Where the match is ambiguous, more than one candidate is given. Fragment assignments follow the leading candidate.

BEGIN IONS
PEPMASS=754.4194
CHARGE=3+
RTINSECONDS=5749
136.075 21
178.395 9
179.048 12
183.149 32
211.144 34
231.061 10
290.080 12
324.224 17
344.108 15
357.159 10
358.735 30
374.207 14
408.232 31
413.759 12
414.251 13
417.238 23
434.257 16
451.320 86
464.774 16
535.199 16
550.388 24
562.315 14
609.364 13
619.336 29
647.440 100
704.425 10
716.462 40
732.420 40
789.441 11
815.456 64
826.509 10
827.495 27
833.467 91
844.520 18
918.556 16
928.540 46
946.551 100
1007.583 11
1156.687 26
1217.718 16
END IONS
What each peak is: y1 (451.320); y2 (550.388); y3 (647.440); y3++ (324.224); b1 (434.257); b2 (562.315); b3 (619.336); b4 (732.420); b5 (833.467); b6 (946.551); b8 (1156.687); y4-H3PO4 (716.462); y4-H3PO4++ (358.735); y5-H3PO4 (844.520); y6-H3PO4 (1007.583); y8-H3PO4 (1217.718); y8-H3PO4++ (609.364); b5-H2O (815.456); b6-H2O (928.540); a4 (704.425); a6 (918.556); internal LP-CO (183.149); internal LP (211.144); internal PLY (374.207); immonium Y (136.075)
Putative IDs:
1. (+304.21)-EQGLTLPLYQS(+79.97)PVK(+304.21) (very high, 99%)
Mods: a TMTpro tag on the N-terminus, phosphorylation on S11 and a TMTpro tag on K14
Formula: C88[13C]14H168N19[15N]4O31P
Calculated monoisotopic mass: 2260.2365 Da
Intensity explained: 80%
Backbone bonds with an ion: 10 of 13
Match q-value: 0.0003
Residues the ladder does not order: P7-L8, Y9-S11

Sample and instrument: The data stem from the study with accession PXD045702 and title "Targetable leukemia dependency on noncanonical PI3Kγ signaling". The sample is from Homo sapiens. Sample conditions: extract: phosphopeptide enrichment (Fe-NTA). Protease for the digest: trypsin. The fragmentation method was HCD, and the measurements were made on Orbitrap Fusion Lumos.